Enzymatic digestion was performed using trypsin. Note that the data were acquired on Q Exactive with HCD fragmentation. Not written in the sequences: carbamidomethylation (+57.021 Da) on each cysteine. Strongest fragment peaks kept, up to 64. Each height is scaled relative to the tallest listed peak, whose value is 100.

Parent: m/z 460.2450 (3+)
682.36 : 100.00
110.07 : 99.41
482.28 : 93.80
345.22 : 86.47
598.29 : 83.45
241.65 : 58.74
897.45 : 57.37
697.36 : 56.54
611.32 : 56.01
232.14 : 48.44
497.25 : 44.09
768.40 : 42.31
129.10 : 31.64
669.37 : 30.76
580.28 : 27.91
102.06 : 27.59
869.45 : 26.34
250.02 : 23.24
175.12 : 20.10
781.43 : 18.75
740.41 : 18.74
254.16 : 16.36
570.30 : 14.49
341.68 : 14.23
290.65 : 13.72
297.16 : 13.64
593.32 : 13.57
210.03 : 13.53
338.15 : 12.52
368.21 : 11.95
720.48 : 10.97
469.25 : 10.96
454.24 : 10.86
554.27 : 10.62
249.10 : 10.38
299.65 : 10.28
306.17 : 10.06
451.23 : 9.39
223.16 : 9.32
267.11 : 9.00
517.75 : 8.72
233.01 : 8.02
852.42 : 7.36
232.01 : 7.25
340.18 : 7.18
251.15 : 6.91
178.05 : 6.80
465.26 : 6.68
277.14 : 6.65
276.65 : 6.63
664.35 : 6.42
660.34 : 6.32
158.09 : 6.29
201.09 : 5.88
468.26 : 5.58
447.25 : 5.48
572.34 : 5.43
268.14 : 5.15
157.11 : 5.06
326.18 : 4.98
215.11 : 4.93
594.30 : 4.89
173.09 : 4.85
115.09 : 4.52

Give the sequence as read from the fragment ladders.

The precursor ion (m/z 460.2450, charge 3+) has a neutral mass of 1377.713 Da.

Start at 19.018 (water plus a proton) and follow the y series from the C-terminus:
y1 175.12: +156.10 = R
y2 232.14: +57.02 = G
y3 345.22: +113.08 = L/I
y4 482.28: +137.06 = H
y5 611.32: +129.04 = E
y6 682.36: +71.04 = A
y7 781.43: +99.07 = V
From the final y ion to the whole peptide (MH+): 597.29 = an unresolved gap

Beginning at a proton (1.007), read the b ions from the N-terminus:
b2 254.16: +253.15 = a mass that would fit P + R
b3 368.21: +114.05 = N
b4 497.25: +129.04 = E
b5 598.29: +101.04 = T
b6 697.36: +99.07 = V
b7 768.40: +71.04 = A
b8 897.45: +129.05 = E

These singly charged ions give only part of the sequence: [253.15 Da]NETVAEHLGR. Mass does not tell L from I, so L stands for either.

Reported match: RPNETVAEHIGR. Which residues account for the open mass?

253.15 = RP (calculated 253.154)
Peptide mass: 1377.711 Da (calculated).

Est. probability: 0.99
Ions assigned:
- Imm-E, 102.06
- Imm-H, 110.07
- y1-H2O+, 157.11
- y1-NH3+, 158.09
- int AE-CO, 173.09
- y1+, 175.12
- int AE, 201.09
- y2-NH3+, 215.11
- int HI-CO, 223.16
- y2+, 232.14
- y4++, 241.65
- int EH-H2O, 249.10
- int HI, 251.15
- b2+, 254.16
- int EH, 267.11
- b5-H2O++, 290.65
- y5-H2O++, 297.16
- b5++, 299.65
- y5++, 306.17
- int AEH, 338.15
- b6-H2O++, 340.18
- y6++, 341.68
- y3+, 345.22
- b3+, 368.21
- int AEHI, 451.23
- precursor-H2O+++, 454.24
- y4-NH3+, 465.26
- a4+, 469.25
- y4+, 482.28
- b4+, 497.25
- b9++, 517.75
- a5+, 570.30
- b5-H2O+, 580.28
- y5-H2O+, 593.32
- y5-NH3+, 594.30
- b5+, 598.29
- y5+, 611.32
- y6-H2O+, 664.35
- a6+, 669.37
- y6+, 682.36
- b6+, 697.36
- a7+, 740.41
- b7+, 768.40
- y7+, 781.43
- a8+, 869.45
- b8+, 897.45